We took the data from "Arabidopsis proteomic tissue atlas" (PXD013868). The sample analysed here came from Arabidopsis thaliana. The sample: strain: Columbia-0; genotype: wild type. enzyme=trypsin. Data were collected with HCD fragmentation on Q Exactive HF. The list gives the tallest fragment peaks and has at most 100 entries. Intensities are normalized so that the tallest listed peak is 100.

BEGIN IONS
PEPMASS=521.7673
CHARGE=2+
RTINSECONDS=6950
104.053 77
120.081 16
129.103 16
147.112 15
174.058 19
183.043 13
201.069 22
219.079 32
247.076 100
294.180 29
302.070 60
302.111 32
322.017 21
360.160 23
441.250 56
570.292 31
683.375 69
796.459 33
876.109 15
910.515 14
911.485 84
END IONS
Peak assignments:
m/z 104.053: imm(M)
m/z 120.081: imm(F)
m/z 129.103: y1-H2O
m/z 147.112: y1
m/z 219.079: a2
m/z 247.076: b2
m/z 294.180: y2
m/z 360.160: b3
m/z 441.250: y3
m/z 570.292: y4
m/z 683.375: y5
m/z 796.459: y6
m/z 911.485: y7
Leading candidate: MDLLEFFK [99%]
Molecular formula: C50H75N9O13S; Calculated mass: 1041.5205 Da; Precursor mass error: -0.4 ppm; Intensity explained: 75%; Bond coverage: 7 of 7; Precursor neutral mass: 1041.520 Da; Stretches of unproven order: none